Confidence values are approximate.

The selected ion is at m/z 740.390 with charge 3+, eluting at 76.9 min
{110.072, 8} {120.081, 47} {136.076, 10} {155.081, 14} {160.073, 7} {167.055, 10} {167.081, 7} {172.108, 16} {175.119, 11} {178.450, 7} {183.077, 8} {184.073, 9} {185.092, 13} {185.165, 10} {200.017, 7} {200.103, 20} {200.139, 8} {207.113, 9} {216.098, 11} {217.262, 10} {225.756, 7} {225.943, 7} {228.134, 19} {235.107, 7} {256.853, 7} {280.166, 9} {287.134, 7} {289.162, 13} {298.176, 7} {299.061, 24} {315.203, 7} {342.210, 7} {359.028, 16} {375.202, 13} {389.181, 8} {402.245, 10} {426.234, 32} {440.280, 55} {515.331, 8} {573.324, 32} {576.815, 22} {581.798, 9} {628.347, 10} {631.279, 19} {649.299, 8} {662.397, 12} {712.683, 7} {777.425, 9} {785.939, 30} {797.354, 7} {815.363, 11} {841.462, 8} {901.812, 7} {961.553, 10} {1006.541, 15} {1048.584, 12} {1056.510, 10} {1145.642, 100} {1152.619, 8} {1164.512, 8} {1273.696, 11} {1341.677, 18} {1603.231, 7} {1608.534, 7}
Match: QASFSQPSLQPSGK[GG]FILNR
Match confidence: almost certain
Modifications: a diglycine remnant of ubiquitin on K14
Chemical formula: C98H155N29O30
Calculated mass: 2218.1495 Da
Source protein: Endoplasmic reticulum protein EP58, contains filamin rod domain and KDEL motif (A0A0F7SLZ7)
Protein positions: 30-48
Order taken from the database: Q1-A2, F4-Q6, P7-L9, G13-K14
Assigned peaks:
{110.072, 8}(unknown) {120.081, 47}(imm(F)) {136.076, 10}(unknown) {155.081, 14}(unknown) {160.073, 7}(unknown) {167.055, 10}(unknown) {167.081, 7}(internal PS-18) {172.108, 16}(a2) {175.119, 11}(y1) {178.450, 7}(unknown) {183.077, 8}(b2-17) {184.073, 9}(unknown) {185.092, 13}(internal PS) {185.165, 10}(unknown) {200.017, 7}(unknown) {200.103, 20}(b2) {200.139, 8}(internal LN-28) {207.113, 9}(internal SF-28) {216.098, 11}(internal SQ) {217.262, 10}(unknown) {225.756, 7}(unknown) {225.943, 7}(unknown) {228.134, 19}(internal LN) {235.107, 7}(internal SF) {256.853, 7}(unknown) {280.166, 9}(internal PSL-18) {287.134, 7}(b3) {289.162, 13}(y2) {298.176, 7}(internal PSL) {299.061, 24}(unknown) {315.203, 7}(unknown) {342.210, 7}(unknown) {359.028, 16}(unknown) {375.202, 13}(unknown) {389.181, 8}(unknown) {402.245, 10}(y3) {426.234, 32}(internal QPSL) {440.280, 55}(unknown) {515.331, 8}(y4) {573.324, 32}(y9(2+)) {576.815, 22}(unknown) {581.798, 9}(unknown) {628.347, 10}(y10-18(2+)) {631.279, 19}(b6-18) {649.299, 8}(b6) {662.397, 12}(y5) {712.683, 7}(unknown) {777.425, 9}(y13-17(2+)) {785.939, 30}(y13(2+)) {797.354, 7}(unknown) {815.363, 11}(b8-18) {841.462, 8}(y14-17(2+)) {901.812, 7}(unknown) {961.553, 10}(y7) {1006.541, 15}(unknown) {1048.584, 12}(y8) {1056.510, 10}(b10-18) {1145.642, 100}(y9) {1152.619, 8}(unknown) {1164.512, 8}(unknown) {1273.696, 11}(y10) {1341.677, 18}(unknown) {1603.231, 7}(unknown) {1608.534, 7}(unknown)

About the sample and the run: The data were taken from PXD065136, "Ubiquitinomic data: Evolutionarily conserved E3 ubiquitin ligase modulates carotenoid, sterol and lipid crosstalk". Sampled organism(s): Phaffia rhodozyma. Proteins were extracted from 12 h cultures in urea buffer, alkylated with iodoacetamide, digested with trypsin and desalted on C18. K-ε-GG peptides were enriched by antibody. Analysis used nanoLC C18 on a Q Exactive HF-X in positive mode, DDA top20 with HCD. Peptides were produced with trypsin as the protease. Measured on Q Exactive HF-X (HCD).